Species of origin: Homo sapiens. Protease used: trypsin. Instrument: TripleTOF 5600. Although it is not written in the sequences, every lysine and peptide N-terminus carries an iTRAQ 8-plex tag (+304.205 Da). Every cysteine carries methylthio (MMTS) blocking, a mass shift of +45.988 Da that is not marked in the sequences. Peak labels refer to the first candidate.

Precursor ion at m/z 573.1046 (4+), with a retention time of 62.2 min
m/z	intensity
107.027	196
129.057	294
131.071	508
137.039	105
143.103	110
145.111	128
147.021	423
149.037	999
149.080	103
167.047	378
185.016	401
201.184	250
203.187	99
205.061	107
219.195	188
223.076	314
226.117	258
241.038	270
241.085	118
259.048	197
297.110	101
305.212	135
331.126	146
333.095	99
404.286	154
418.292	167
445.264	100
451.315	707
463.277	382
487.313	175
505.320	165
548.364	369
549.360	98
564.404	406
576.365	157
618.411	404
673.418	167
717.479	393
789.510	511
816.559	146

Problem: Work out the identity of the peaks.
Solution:
451.315 → y1 +K
564.404 → y2 +L
789.510 → y4 +PQ
404.286 → b1 +V
505.320 → b2 +T
618.411 → b3 +L
717.479 → b4 +V
816.559 → b5 +V
487.313 → b2-H2O
331.126 → SQD internal
305.212 → tag ion

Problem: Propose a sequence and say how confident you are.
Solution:
  VTLVVGASQDIIPQLK [0.99]

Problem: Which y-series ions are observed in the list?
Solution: y1, y2 and y4.

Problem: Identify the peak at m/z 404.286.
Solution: The ion b1 gives the peak at m/z 404.286; it corresponds to the first residue (V), charge 1+.

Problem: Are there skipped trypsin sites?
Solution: No site was missed.